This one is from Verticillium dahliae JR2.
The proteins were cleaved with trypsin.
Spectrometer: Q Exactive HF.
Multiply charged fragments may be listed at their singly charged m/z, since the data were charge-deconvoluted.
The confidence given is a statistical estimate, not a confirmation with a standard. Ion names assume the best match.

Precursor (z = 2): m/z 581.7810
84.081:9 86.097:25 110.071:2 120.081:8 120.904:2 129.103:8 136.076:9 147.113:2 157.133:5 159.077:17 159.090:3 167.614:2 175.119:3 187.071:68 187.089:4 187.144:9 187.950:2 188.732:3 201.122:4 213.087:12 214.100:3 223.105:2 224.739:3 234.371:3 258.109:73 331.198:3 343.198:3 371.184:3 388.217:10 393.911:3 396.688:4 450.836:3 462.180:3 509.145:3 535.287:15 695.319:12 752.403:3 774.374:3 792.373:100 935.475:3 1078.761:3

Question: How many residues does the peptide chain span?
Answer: Number of residues: 11.

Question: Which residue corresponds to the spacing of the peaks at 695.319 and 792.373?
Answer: A difference of 97.054 is observed; it matches proline (P), residue mass 97.053.

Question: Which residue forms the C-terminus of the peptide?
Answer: Lysine (K).

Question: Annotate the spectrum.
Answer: 84.081 is imm K-NH3, 86.097 is imm L/I, 120.081 is imm F, 129.103 is y_1-H2O, 147.113 is y_1, 159.077 is a_2, 187.071 is b_2, 258.109 is b_3, 331.198 is y_3, 388.217 is y_4, 396.688 is y_7++, 462.180 is int PC[Carbamidomethyl]FG, 535.287 is y_5, 695.319 is y_6, 792.373 is y_7

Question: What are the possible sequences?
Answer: {"DAAIPC[Carbamidomethyl]FGPSK": 0.99}

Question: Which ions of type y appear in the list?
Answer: y1, y3, y4, y5, y6 and y7.

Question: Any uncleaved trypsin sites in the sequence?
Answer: Count: 0.